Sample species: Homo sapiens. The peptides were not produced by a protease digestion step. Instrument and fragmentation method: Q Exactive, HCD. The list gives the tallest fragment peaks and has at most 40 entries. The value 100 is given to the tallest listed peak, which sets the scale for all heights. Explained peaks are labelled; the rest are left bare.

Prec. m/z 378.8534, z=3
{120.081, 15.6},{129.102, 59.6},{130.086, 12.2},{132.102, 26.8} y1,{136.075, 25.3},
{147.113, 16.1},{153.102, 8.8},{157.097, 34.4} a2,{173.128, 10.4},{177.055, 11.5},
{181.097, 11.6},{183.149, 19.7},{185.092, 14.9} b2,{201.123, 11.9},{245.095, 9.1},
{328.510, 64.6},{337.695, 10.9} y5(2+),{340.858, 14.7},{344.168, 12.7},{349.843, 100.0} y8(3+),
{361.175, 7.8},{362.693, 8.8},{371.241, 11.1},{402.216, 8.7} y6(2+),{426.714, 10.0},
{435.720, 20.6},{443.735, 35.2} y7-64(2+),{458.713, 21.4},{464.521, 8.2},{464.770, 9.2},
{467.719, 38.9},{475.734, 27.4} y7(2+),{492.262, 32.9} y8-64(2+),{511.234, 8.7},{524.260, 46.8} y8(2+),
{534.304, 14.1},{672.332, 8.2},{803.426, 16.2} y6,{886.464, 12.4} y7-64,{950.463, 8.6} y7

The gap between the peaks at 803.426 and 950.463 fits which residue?
Difference 147.037, in line with methionine (M) with oxidation (residue mass 147.035).

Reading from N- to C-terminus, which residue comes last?
The residue is leucine or isoleucine (L/I).

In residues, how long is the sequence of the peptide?
Peptide length = 9 residues.

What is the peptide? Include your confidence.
{"SPM[Oxidation]EEREKL": "very strong"}